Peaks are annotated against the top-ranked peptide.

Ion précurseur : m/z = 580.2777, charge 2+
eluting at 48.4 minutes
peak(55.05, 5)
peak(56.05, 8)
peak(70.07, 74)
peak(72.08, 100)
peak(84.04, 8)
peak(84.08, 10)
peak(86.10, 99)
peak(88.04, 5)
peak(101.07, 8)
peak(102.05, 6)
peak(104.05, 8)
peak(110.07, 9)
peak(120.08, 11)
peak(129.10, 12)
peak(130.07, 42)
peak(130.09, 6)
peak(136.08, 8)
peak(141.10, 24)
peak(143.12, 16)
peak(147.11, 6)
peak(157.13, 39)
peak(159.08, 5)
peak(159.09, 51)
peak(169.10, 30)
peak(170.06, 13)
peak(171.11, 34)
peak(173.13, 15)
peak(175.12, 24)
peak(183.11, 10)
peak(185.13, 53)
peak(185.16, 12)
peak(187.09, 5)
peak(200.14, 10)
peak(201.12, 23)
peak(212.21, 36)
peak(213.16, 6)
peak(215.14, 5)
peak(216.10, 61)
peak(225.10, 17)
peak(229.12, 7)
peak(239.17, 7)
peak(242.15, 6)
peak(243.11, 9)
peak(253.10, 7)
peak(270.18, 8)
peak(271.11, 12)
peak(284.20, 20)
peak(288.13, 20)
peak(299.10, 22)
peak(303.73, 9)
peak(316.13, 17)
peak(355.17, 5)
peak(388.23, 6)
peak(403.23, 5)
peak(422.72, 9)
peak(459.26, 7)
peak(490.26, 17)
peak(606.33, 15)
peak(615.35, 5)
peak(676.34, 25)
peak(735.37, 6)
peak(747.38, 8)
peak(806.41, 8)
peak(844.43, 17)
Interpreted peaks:
70.07	Imm-P
72.08	Imm-V
84.04	Imm-E-H2O
102.05	Imm-E
159.09	Imm-W
175.12	y1
288.13	a2
316.13	b2
355.17	int PAW
403.23	y3
422.72	y7²⁺
490.26	y4
676.34	y5
747.38	y6
844.43	y7
Suggested sequence: WEPAWSVER [0.99]
Chemical formula: C54H74N14O15; Calculated mass: 1158.5458 Da; Precursor error: -4.3 ppm; Bonds covered: 6 of 8; Observed mass: 1158.541 Da; Residues the ladder does not order: W1-E2, V7-E8
Probably mixed in: ALVAAEFAVNR/2 at m/z 580.83, with b2 185.13, b3 284.20, y3 388.23, y4 459.26, y5 606.33, y6 735.37

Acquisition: Origin (species): Fructobacillus tropaeoli. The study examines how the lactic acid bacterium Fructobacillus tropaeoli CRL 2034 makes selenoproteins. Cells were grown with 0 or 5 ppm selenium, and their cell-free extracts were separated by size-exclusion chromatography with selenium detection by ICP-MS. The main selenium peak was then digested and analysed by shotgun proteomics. Recorded for this sample: strain: CRL 2034; material: cell-free extract; medium: MRSf; time: 24 h growth; extract: size-exclusion chromatography selenium peak fraction, trypsin digest. Cleaved with trypsin. The instrument was Q Exactive HF, and the fragmentation method was HCD.